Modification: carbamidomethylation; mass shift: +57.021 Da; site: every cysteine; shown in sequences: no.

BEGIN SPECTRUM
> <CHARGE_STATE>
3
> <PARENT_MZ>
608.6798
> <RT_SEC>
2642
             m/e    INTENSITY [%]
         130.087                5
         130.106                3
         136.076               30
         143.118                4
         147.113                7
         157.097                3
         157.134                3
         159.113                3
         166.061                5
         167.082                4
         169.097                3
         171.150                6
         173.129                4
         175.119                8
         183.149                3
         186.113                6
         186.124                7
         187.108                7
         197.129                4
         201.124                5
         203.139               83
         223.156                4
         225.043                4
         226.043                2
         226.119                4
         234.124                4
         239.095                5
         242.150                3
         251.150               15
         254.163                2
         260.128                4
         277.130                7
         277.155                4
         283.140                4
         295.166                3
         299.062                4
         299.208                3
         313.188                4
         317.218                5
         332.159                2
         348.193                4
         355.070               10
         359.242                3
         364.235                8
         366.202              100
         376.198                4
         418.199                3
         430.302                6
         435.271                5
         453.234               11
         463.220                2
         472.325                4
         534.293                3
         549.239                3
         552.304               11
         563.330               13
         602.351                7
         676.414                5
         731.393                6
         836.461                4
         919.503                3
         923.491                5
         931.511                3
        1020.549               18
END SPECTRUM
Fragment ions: 175.119 [y1 +R]; 359.242 [y3 +AL]; 472.325 [y4 +L]; 836.461 [y7 +SNY]; 923.491 [y8 +S]; 1020.549 [y9 +P]; 251.150 [b2 +LH]; 364.235 [b3 +I]; 435.271 [b4 +A]; 563.330 [b5 +Q]; 676.414 [b6 +L]; 223.156 [a2]; 313.188 [IAQ internal]; 348.193 [YLA internal]; 136.076 [imm. Y]
Peptide call: LHIAQLQPSSNYLALR 90%
Molecular formula: C82H134N24O23 | Calculated monoisotopic mass: 1823.0054 Da | Intensity explained: 24% | Bond coverage: 11 of 15 | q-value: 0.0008 | Organism: Equus caballus | Order taken from the database: L1-H2, S10-Y12, A14-L15

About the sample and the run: Source species: Equus caballus. Sample conditions: material: synovial fluid; health: healthy; collection: post mortem, abattoir; extract: ProteoMiner low-abundance protein enrichment, on-bead tryptic digest. The peptides come from proteins digested with trypsin. MS used: Q Exactive.